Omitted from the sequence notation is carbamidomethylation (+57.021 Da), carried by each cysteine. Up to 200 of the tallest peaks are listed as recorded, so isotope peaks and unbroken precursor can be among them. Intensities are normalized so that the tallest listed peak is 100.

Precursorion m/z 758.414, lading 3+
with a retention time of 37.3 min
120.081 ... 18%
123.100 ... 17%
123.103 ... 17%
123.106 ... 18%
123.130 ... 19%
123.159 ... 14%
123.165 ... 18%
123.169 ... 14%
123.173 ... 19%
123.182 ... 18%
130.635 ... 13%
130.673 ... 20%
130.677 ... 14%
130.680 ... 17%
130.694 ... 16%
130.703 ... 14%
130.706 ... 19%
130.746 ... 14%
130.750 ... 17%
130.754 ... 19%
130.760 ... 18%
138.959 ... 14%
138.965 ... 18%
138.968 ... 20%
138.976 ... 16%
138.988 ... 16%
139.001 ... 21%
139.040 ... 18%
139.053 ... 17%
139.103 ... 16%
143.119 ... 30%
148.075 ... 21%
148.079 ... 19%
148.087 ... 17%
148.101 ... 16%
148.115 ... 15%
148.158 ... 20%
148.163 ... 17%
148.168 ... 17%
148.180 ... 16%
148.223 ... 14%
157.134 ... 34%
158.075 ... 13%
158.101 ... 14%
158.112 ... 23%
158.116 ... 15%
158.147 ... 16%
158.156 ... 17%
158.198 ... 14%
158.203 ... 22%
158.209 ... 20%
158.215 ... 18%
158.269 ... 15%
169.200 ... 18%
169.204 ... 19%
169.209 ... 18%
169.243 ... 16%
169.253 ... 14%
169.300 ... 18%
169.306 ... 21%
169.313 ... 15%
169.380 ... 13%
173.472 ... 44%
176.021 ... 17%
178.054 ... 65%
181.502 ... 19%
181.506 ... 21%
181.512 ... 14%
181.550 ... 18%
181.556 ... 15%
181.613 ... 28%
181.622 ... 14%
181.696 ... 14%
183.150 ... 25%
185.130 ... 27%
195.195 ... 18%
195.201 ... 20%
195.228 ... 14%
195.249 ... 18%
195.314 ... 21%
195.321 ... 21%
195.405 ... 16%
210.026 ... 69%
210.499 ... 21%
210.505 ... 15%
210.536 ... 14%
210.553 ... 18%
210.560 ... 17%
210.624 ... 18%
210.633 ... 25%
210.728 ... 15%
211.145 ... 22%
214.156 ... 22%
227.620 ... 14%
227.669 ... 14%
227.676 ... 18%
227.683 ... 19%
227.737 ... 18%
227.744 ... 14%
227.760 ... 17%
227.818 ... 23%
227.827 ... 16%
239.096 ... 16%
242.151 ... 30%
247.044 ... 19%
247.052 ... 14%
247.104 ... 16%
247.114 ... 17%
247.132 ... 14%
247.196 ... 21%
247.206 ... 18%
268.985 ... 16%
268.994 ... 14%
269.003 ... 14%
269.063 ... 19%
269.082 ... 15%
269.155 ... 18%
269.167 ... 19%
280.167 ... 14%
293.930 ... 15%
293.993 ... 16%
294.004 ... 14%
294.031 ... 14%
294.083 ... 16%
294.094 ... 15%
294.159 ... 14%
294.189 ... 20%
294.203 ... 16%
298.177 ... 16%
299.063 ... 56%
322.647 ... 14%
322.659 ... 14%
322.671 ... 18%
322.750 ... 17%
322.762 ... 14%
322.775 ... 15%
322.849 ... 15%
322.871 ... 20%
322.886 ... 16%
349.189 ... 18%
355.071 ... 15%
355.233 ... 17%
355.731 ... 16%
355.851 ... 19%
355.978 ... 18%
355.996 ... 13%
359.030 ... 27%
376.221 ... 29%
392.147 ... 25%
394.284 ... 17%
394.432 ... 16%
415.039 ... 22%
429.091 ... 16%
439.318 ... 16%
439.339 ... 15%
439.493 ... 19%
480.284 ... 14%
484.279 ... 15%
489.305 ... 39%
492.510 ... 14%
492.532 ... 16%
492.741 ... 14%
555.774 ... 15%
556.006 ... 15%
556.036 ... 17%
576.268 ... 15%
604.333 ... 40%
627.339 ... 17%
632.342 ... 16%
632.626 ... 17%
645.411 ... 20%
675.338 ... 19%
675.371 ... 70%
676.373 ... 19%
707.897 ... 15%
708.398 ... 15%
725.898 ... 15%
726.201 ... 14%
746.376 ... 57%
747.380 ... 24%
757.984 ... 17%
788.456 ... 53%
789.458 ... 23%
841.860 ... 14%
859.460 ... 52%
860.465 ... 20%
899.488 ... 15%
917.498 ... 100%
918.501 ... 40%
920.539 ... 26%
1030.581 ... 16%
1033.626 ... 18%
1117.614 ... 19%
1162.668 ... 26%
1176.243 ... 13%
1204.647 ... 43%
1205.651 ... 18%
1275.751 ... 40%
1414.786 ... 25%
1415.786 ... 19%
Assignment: AIFEDLGIPLSSIELADLGTAK (secure, 99%)
Modified residues: none
Calculated monoisotopic mass: 2272.2202 Da
Protein match: Chaperonin GroEL (groEL, Q1PZK4)
Location: 300-321
Organism: Kuenenia stuttgartiensis
Residues whose order the peaks leave open: A1-I2, F3-D5, L6-G7, P9-L10, G19-K22
Peaks accounted for:
120.081	F immonium
157.134	a2
185.130	b2
280.167	internal PLS-H2O
294.159	y6-NH3^2
298.177	internal PLS
376.221	y4
392.147	internal FED
489.305	y5
576.268	b5
604.333	y6
627.339	internal PLSSIE
675.371	y7
676.373	y7+i
707.897	y14^2
708.398	y14^2+i
746.376	b7
747.380	b7+i
788.456	y8
789.458	y8+i
859.460	b8
860.465	b8+i
899.488	y9-H2O
917.498	y9
918.501	y9+i
1030.581	y10
1117.614	y11
1204.647	y12
1205.651	y12+i
1414.786	y14
1415.786	y14+i

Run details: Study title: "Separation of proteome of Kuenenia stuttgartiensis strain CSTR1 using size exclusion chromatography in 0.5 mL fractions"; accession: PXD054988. The specimen is from Candidatus Kuenenia stuttgartensis. Recorded for this sample: run type: fraction series; strain: CSTR1; material: cell extract; extract: size exclusion fraction F4 (0.5 mL); fraction: F4. Digestion protease: trypsin. Precursors were fragmented using HCD; instrument: Orbitrap Fusion.